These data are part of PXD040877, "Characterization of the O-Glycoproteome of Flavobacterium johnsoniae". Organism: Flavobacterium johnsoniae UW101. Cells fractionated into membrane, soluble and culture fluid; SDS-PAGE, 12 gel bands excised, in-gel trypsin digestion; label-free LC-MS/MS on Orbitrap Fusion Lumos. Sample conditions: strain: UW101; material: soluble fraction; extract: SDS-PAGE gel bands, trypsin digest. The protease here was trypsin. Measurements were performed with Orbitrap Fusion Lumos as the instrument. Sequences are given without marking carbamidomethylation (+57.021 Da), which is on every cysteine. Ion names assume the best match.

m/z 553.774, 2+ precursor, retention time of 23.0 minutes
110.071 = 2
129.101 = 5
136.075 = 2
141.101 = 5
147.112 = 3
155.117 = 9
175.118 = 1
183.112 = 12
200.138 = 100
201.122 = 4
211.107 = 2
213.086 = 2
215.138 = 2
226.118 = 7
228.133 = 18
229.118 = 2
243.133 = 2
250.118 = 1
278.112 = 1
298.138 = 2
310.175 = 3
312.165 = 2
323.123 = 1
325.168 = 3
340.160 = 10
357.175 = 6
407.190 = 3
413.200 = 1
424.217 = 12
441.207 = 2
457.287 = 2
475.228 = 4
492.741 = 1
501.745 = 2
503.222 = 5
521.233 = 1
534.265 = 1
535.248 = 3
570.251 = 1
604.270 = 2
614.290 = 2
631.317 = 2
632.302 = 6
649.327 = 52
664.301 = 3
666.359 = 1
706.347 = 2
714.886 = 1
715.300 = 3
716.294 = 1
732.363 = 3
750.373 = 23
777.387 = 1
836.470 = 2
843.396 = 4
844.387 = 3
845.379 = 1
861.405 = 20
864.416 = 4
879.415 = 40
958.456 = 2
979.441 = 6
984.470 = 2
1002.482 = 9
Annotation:
147.112	y1
310.175	y2
424.217	y3
649.327	y5
325.168	y5²⁺
750.373	y6
879.415	y7
228.133	b2
357.175	b3
129.101	y1-H2O
407.190	y3-NH3
534.265	y4-H2O
535.248	y4-NH3
632.302	y5-NH3
732.363	y6-H2O
861.405	y7-H2O
211.107	b2-NH3
200.138	a2
215.138	internal IE-CO
226.118	internal PQ
243.133	internal IE
250.118	internal NY-CO
278.112	internal NY
340.160	internal PQN
441.207	internal TPQN
503.222	internal PQNY
136.075	imm Y
Matches:
1. NIETPQNYK [0.99]
Share of listed intensity explained: 77% | Cleavages seen: 6 of 8 | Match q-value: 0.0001 | Protein: HAD-superfamily hydrolase, subfamily IA, variant 1 (Fjoh_0412, A5FMW4) | Residues: 208-216 | Measured neutral mass: 1105.533 Da